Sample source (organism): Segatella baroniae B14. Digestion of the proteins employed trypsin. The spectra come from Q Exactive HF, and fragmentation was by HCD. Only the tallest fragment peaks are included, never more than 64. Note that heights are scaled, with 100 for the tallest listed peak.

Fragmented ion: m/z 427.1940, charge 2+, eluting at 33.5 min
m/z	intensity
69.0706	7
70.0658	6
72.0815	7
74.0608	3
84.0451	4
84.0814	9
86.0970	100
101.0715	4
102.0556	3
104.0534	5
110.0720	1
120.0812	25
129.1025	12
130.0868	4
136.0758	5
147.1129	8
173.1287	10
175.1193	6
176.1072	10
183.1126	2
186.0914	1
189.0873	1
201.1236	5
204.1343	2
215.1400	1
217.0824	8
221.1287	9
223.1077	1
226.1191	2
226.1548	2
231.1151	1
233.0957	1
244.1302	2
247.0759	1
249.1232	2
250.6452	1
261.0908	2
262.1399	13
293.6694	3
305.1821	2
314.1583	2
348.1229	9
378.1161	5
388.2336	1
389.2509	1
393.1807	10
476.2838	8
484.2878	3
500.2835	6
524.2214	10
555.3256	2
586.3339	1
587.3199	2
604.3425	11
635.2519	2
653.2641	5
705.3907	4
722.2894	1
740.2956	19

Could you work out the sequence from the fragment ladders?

Precursor m/z 427.1940, charge 2+, neutral mass 852.373 Da.

In the y series, reading runs from the C-terminus and begins at water plus a proton (19.018):
y1 147.1129: +128.0951 = K
y2 262.1399: +115.0270 = D
y3 393.1807: +131.0408 = M
y4 524.2214: +131.0407 = M
y5 653.2641: +129.0427 = E
y6 740.2956: +87.0315 = S
Final y -> MH+: 113.09 = L/I

The matching sequence is ISEMMDK, which has a calculated mass of 852.372 Da. The steps do not tell L from I, so the letters chosen there are not shown by the ladders.

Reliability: 99%
Ion assignments: {"147.1129": "y1 +K", "262.1399": "y2 +D", "393.1807": "y3 +M", "524.2214": "y4 +M", "653.2641": "y5 +E", "740.2956": "y6 +S", "201.1236": "b2 +IS", "129.1025": "y1-H2O", "130.0868": "y1-NH3", "244.1302": "y2-H2O", "635.2519": "y5-H2O", "722.2894": "y6-H2O", "183.1126": "b2-H2O", "173.1287": "a2", "189.0873": "SE-CO internal", "217.0824": "SE internal", "233.0957": "EM-CO internal", "247.0759": "MD internal", "261.0908": "EM internal", "348.1229": "SEM internal", "378.1161": "MMD internal", "84.0451": "immonium E-H2O", "84.0814": "immonium K-NH3", "86.0970": "immonium L/I", "102.0556": "immonium E", "104.0534": "immonium M"}
Probable second peptide in the scan: FTQSTLR, 2+, precursor 426.73. Ions: y1 175.1193, b2 249.1232, y3 389.2509, y4 476.2838, y5 604.3425, y6 705.3907